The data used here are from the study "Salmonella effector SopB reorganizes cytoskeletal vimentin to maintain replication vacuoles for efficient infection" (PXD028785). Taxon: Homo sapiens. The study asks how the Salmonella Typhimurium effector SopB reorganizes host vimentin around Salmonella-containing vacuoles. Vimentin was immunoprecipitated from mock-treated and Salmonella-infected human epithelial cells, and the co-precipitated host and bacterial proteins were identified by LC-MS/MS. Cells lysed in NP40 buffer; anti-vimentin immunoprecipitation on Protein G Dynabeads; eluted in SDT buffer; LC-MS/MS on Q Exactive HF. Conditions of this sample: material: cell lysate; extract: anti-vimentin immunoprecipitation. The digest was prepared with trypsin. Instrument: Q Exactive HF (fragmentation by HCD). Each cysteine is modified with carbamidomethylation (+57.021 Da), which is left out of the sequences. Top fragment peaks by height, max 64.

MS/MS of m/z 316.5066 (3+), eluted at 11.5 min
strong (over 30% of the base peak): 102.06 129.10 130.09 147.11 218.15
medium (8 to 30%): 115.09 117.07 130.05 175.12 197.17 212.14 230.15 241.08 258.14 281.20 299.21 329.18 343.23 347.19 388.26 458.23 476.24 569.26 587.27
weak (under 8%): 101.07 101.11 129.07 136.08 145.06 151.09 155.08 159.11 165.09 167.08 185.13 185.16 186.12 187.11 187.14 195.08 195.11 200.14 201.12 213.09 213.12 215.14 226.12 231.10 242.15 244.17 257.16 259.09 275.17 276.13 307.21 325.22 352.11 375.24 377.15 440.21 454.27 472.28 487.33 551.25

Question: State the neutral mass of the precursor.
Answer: The neutral mass is 946.498 Da, from (m/z − 1.00728) × 3.

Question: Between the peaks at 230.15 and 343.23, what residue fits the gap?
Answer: A gap of 113.08 fits leucine or isoleucine (L/I), residue mass 113.08.

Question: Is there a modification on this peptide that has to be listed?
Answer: None to report.

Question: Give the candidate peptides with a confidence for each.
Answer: KTLEEEAK (confidence 0.99)

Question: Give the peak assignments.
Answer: 147.11 is y1, 218.15 is y2, 347.19 is y3, 476.24 is y4, 230.15 is b2, 343.23 is b3, 472.28 is b4, 129.10 is y1-H2O, 130.09 is y1-NH3, 200.14 is y2-H2O, 201.12 is y2-NH3, 329.18 is y3-H2O, 165.09 is y3-H2O²⁺, 458.23 is y4-H2O, 587.27 is y5-H2O, 212.14 is b2-H2O, 213.12 is b2-NH3, 325.22 is b3-H2O, 454.27 is b4-H2O, 101.11 is a1, 102.06 is imm E